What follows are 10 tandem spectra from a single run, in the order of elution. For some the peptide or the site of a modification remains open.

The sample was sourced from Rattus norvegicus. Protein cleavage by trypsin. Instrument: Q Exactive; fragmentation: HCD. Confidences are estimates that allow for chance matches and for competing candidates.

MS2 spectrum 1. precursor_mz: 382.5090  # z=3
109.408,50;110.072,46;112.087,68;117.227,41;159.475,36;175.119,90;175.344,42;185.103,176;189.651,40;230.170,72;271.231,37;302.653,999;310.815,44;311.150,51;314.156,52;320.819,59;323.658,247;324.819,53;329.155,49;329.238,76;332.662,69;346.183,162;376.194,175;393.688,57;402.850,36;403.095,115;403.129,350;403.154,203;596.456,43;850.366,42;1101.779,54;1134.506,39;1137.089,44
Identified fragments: -
Candidate: none found

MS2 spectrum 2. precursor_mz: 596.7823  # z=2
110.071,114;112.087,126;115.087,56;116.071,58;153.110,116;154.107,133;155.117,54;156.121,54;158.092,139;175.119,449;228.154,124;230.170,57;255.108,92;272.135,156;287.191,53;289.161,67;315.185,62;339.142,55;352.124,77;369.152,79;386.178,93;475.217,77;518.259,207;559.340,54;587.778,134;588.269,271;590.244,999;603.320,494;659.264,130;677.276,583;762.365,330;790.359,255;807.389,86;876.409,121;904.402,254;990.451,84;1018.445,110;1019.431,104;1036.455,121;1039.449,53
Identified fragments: -
Candidate: no peptide assigned

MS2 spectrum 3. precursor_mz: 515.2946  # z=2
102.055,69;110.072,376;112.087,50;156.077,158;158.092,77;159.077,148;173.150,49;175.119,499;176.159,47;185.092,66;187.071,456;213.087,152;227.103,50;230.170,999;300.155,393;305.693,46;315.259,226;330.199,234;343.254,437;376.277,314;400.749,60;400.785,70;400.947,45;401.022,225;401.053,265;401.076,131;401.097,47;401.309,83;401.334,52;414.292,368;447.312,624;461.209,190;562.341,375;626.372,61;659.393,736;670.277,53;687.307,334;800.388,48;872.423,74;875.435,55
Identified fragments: -
Candidate: no peptide assigned

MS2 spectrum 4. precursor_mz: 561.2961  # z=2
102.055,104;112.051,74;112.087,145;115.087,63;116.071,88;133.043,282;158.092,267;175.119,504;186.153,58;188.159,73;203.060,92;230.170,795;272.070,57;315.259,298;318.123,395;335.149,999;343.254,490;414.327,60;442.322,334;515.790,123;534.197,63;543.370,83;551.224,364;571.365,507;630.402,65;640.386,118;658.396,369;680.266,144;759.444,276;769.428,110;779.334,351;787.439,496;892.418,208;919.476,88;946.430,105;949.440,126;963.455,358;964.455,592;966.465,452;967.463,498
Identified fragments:
102.055  imm(E)
112.087  imm(R-NH3)
133.043  imm(C(cam))
158.092  y1-NH3
175.119  y1
230.170  intact tag
315.259  a1
318.123  y2-NH3
335.149  y2
343.254  b1
414.327  a2
442.322  b2
534.197  y4-NH3
543.370  a3
551.224  y4
571.365  b3
630.402  a4
640.386  b4-H2O
658.396  b4
680.266  y5
759.444  a5
769.428  b5-H2O
779.334  y6
787.439  b5
Candidate: (tmt)-LVESEC(cam)R, good, 90%

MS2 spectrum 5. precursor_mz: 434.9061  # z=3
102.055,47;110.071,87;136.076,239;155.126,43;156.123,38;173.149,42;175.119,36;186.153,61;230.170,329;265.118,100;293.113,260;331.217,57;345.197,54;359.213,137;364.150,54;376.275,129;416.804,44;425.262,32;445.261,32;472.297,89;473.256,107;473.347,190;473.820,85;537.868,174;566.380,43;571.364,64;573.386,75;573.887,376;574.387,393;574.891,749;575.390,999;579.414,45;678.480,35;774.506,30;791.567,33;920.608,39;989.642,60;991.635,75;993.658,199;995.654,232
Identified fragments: -
Candidate: unassigned

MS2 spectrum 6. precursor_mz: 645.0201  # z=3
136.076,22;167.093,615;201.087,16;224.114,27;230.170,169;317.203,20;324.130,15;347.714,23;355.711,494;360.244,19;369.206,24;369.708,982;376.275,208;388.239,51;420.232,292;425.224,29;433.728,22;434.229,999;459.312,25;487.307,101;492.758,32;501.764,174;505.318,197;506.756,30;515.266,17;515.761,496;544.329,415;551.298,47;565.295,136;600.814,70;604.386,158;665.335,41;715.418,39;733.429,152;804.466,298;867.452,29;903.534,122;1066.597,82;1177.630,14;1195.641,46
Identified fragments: -
Candidate: none found

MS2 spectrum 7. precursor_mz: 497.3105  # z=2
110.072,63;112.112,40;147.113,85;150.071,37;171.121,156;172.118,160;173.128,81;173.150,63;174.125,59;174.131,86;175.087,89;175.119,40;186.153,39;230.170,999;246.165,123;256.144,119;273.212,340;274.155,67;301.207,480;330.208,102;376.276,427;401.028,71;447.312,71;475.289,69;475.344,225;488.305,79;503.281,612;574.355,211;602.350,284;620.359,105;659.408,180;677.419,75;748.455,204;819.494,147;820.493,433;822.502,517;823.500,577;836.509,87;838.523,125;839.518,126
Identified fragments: -
Candidate: no reliable match

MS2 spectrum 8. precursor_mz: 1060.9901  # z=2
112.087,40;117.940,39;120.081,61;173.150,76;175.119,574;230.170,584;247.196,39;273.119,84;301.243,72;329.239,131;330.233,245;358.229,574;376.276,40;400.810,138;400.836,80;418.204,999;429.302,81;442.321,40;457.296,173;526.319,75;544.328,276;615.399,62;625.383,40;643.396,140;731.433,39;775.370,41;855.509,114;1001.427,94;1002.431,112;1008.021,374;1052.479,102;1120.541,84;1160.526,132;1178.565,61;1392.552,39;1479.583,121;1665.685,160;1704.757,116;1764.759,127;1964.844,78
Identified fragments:
112.087  imm(R-NH3)
120.081  imm(F)
175.119  y1
230.170  intact tag
273.119  y2-NH3
330.233  a1
358.229  b1
418.204  y4
429.302  a2
457.296  b2
526.319  b3-H2O
544.328  b3
615.399  a4
625.383  b4-H2O
643.396  b4
1001.427  y9
1002.431  y9+i
1052.479  prec-NH3²⁺
1120.541  b8
Candidate: (tmt)-QVSVSC(cam)TEGFTYDGADR, good, 90%

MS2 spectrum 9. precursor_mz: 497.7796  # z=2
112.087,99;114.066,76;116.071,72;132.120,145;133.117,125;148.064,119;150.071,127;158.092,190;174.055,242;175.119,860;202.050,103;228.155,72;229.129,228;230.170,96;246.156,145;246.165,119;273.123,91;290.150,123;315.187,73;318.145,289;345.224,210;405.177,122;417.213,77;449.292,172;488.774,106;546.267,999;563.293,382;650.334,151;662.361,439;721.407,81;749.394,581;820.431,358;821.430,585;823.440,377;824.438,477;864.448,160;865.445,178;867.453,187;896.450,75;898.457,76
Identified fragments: -
Candidate: none found

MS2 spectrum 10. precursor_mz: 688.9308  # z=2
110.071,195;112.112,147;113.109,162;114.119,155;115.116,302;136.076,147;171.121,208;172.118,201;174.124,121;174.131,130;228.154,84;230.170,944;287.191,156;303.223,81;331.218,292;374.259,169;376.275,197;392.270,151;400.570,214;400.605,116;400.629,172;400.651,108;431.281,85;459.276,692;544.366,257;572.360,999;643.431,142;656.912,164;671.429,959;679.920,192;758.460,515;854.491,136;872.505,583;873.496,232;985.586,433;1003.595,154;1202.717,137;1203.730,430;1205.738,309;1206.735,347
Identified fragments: -
Candidate: no peptide assigned